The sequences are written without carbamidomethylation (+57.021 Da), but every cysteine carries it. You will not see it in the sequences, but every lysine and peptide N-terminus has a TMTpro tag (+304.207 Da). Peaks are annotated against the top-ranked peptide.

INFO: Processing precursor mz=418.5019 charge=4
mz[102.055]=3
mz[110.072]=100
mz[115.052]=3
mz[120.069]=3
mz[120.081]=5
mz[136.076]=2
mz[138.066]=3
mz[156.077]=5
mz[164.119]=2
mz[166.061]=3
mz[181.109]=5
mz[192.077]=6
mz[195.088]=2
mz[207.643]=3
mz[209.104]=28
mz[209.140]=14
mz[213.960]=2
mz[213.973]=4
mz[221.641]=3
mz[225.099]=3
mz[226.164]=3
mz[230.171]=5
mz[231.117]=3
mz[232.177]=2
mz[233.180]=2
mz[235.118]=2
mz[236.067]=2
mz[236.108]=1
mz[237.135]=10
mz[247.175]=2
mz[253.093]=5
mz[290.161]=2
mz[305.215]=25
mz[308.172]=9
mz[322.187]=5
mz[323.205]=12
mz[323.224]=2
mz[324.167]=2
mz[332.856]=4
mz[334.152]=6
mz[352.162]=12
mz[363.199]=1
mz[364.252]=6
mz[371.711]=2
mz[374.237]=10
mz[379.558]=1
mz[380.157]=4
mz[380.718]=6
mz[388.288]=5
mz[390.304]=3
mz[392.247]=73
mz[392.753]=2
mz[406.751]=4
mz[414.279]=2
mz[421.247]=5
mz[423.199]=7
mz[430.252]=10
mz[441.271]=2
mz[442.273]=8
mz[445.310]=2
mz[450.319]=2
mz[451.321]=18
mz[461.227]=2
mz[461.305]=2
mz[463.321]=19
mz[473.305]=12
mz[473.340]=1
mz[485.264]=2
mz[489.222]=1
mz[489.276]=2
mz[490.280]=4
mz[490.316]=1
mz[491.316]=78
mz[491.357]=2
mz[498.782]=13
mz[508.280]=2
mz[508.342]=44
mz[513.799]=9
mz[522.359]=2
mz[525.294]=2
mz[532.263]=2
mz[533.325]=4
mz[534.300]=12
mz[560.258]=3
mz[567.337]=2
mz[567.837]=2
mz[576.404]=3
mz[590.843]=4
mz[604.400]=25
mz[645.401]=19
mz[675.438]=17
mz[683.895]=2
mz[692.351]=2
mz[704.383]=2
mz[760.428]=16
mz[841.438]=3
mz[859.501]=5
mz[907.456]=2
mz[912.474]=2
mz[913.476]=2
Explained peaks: 110.072 (H immonium), 181.109 (internal AH-CO), 195.088 (internal HG), 209.104 (internal AH), 209.140 (internal HV-CO), 225.099 (internal DH-CO), 226.164 (y1^2), 237.135 (internal HV), 253.093 (internal DH), 305.215 (tag ion), 308.172 (internal AHV), 322.187 (internal IAH), 323.205 (y3^2), 332.856 (y6^3), 352.162 (internal HVD), 364.252 (a1), 371.711 (y4-H2O^2), 380.718 (y4^2), 392.247 (b1), 406.751 (b5^2), 421.247 (y5-H2O^2), 423.199 (internal AHVD), 430.252 (y5^2), 451.321 (y1), 463.321 (a2), 473.305 (b2-H2O), 489.222 (internal HVDH), 491.316 (b2), 498.782 (y6^2), 508.342 (y2), 513.799 (b7^2), 525.294 (y7-H2O^2), 534.300 (y7^2), 576.404 (a3), 590.843 (y8^2), 604.400 (b3), 645.401 (y3), 675.438 (b4), 760.428 (y4), 859.501 (y5)
Proposed peptide: SVIAHVDHGK (99%)
Modified residues: only the fixed ones; Molecular formula: C62[13C]14H125N17[15N]4O20; Calculated monoisotopic mass: 1669.9761 Da; Intensity explained: 79%; Bond coverage: 9 of 9; From protein: Elongation factor 2 (EEF2, P13639); Position in protein: 23-32; Taxon: Homo sapiens; Measured neutral mass: 1669.978 Da; Termini: one end was not made by the enzyme

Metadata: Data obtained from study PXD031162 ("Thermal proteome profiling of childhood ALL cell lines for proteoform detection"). The sample was taken from Homo sapiens. The sample: material: cells; health: childhood B cell precursor acute lymphoblastic leukemia; extract: soluble protein after heat treatment; fraction: 55. Enzyme: trypsin. Measured on Q Exactive HF (HCD).